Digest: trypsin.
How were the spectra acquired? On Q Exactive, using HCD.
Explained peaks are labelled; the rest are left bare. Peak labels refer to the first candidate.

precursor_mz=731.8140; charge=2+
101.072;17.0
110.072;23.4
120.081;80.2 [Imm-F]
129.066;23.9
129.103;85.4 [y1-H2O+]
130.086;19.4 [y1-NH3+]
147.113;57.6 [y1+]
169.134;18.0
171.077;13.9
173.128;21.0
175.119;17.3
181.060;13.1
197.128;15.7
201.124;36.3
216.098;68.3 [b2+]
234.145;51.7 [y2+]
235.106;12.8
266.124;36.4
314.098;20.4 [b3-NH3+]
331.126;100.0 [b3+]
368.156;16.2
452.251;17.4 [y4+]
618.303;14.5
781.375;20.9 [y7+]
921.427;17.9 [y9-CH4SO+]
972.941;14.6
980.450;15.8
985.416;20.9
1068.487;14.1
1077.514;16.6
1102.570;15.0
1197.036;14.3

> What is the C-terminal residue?
Residue: lysine (K).

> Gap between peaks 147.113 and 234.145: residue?
Difference 87.032, in line with serine (S) (residue mass 87.032).

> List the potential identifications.
1. TNDFGM[+15.9949]AEEFASK - secure

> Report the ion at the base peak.
m/z 331.126 is identified as b3+, representing the first 3 residues (TND), charge 1+.

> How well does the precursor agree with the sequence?
From the calculated m/z, 731.8114, an error of +3.6 ppm follows.